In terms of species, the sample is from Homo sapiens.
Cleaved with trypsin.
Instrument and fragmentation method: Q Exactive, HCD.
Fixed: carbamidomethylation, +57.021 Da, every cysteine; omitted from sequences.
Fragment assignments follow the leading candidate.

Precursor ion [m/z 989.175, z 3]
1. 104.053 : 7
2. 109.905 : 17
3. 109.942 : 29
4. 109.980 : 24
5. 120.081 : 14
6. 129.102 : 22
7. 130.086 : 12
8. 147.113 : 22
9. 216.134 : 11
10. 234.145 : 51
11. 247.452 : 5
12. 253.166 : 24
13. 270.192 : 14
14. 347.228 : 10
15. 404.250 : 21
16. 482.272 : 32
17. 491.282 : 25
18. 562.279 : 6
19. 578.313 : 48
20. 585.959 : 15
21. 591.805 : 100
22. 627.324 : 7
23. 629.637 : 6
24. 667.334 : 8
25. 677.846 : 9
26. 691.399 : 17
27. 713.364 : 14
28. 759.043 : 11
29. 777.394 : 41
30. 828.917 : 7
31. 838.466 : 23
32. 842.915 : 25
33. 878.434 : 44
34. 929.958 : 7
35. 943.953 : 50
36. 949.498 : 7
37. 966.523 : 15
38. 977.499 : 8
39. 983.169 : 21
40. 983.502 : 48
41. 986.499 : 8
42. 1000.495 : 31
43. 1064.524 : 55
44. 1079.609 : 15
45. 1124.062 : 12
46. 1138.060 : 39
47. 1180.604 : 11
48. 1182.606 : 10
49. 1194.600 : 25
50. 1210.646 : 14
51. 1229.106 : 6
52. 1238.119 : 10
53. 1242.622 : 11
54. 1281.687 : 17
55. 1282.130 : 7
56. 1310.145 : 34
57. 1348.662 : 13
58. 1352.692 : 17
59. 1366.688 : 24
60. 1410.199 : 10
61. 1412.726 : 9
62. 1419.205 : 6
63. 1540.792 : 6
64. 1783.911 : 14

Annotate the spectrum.
y1 +K (147.113), y2 +S (234.145), y3 +L (347.228), y4 +G (404.250), y5 +S (491.282), y6 +S (578.313), y7 +I (691.399), y8 +F (838.466), y9 +Q (966.523), y10 +L (1079.609), y11 +M (1210.646), y12 +A (1281.687), y13 +M (1412.726), y14 +Q (1540.792), y17 +ATA (1783.911), y23^2 (1242.622), y25^2 +PD (1348.662), b2 +LR (270.192), b4 +PD (482.272), b10 (1182.606), b10^2 (591.805), b11^2 +A (627.324), b12^2 +T (677.846), b13^2 +A (713.364), b14^2 +Q (777.394), b15^2 +M (842.915), b16^2 +A (878.434), b17^2 +M (943.953), b18^2 +L (1000.495), b19^2 +Q (1064.524), b20^2 +F (1138.060), b21^2 +I (1194.600), b22^2 +S (1238.119), b24^2 +SG (1310.145), b25^2 +L (1366.688), b26^2 +S (1410.199), y1-18 (129.102), y1-17 (130.086), y2-18 (216.134), y9-17 (949.498), b2-17 (253.166), b22-18^2 (1229.106), precursor-18^3 (983.169), precursor-17^3 (983.502), M immonium (104.053), F immonium (120.081)

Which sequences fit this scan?
LRPDRVAMQDATAQMAMLQFISSGLSK, probability 99%

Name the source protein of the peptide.
Aconitate hydratase, mitochondrial (ACO2, Q99798), residues 91 to 117.

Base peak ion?
It is b10^2 at m/z 591.805: the first 10 residues (LRPDRVAMQD), charge 2+.

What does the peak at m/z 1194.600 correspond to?
The annotation at m/z 1194.600 is b21^2, which stands for the first 21 residues (LRPDRVAMQDATAQMAMLQFI), charge 2+.

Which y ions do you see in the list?
y1, y2, y3, y4, y5, y6, y7, y8, y9, y10, y11, y12, y13, y14, y17, y23 and y25.